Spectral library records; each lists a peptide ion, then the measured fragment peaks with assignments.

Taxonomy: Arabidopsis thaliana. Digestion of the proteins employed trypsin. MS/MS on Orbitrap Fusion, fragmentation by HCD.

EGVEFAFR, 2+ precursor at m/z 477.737
79.041 [5%]; 84.044 [16%] = immonium E-H2O; 86.097 [14%]; 102.055 [31%] = a1+; 103.637 [6%]
120.081 [22%] = immonium F; 129.102 [14%]; 141.064 [7%]; 158.092 [7%] = y1-NH3+; 169.061 [18%] = b2-H2O+
175.119 [35%] = y1+; 181.622 [21%]; 187.071 [23%] = b2+; 192.520 [6%]; 193.695 [6%]
204.000 [6%]; 229.118 [18%] = internal VE; 236.144 [6%]; 240.134 [32%]; 268.130 [8%] = b3-H2O+
270.078 [7%]; 305.159 [13%] = y2-NH3+; 322.188 [29%] = y2+; 393.225 [56%] = y3+; 397.172 [12%] = b4-H2O+
540.294 [100%] = y4+; 651.326 [39%] = y5-H2O+; 669.336 [74%] = y5+; 768.402 [13%] = y6+; 825.420 [12%] = y7+
870.811 [8%]
Reliability: secure, 99%

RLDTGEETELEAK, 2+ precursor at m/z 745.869
102.054 [9%] = immonium E; 114.603 [3%]; 128.709 [2%]; 129.101 [29%] = y1-H2O+; 130.085 [13%] = y1-NH3+
139.121 [2%]; 141.505 [4%]; 147.112 [31%] = y1+; 157.108 [3%]; 169.405 [3%]
181.620 [3%]; 181.635 [6%]; 200.138 [10%] = y2-H2O+; 200.807 [3%]; 201.124 [3%] = y2-NH3+
213.087 [4%] = internal ET-H2O; 218.128 [3%]; 218.149 [68%] = y2+; 231.097 [6%] = internal ET; 243.132 [7%] = internal EL
329.181 [21%] = y3-H2O+; 347.191 [15%] = y3+; 385.219 [27%] = b3+; 442.708 [11%] = b8-H2O++; 451.713 [8%] = b8++
460.275 [18%] = y4+; 485.619 [3%]; 498.223 [3%]; 507.229 [22%] = b9-H2O++; 516.234 [11%] = b9++
572.773 [7%] = b10++; 609.453 [3%]; 672.330 [14%] = b6+; 723.864 [4%]; 736.861 [21%] = precursor-H2O++
737.357 [23%] = precursor-NH3++; 801.372 [24%] = b7+; 819.399 [5%] = y7+; 884.413 [10%] = b8-H2O+; 902.419 [15%] = b8+
1003.468 [14%] = a9+; 1013.449 [6%] = b9-H2O+; 1014.433 [6%] = b9-NH3+; 1031.462 [100%] = b9+; 1106.529 [14%] = y10+
1116.558 [12%]; 1144.548 [35%] = b10+; 1245.597 [20%] = a11+; 1273.590 [73%] = b11+; 1316.636 [10%] = a12+
1344.623 [25%] = b12+; 1345.649 [4%]; 1362.647 [7%]
Reliability: secure, 99%

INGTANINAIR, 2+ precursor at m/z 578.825
86.092 [5%]; 86.096 [52%] = immonium L/I; 104.855 [4%]; 110.071 [4%]; 111.688 [4%]
117.551 [4%]; 129.101 [5%]; 175.119 [18%] = y1+; 181.634 [20%]; 183.112 [17%]
200.139 [9%] = a2+; 202.237 [6%]; 211.107 [14%] = b2-NH3+; 228.134 [21%] = b2+; 285.156 [8%] = b3+
326.145 [7%]; 341.180 [8%]; 351.161 [9%]; 429.515 [7%]; 473.283 [45%] = y4+
513.274 [11%] = y10-H2O++; 528.828 [15%]; 569.819 [7%] = precursor-H2O++; 586.367 [30%] = y5+; 700.411 [66%] = y6+
771.448 [75%] = y7+; 775.397 [14%]; 872.494 [18%] = y8+; 929.516 [100%] = y9+; 1008.528 [13%]
1026.526 [11%] = y10-NH3+; 1043.564 [34%] = y10+
Reliability: secure, 99%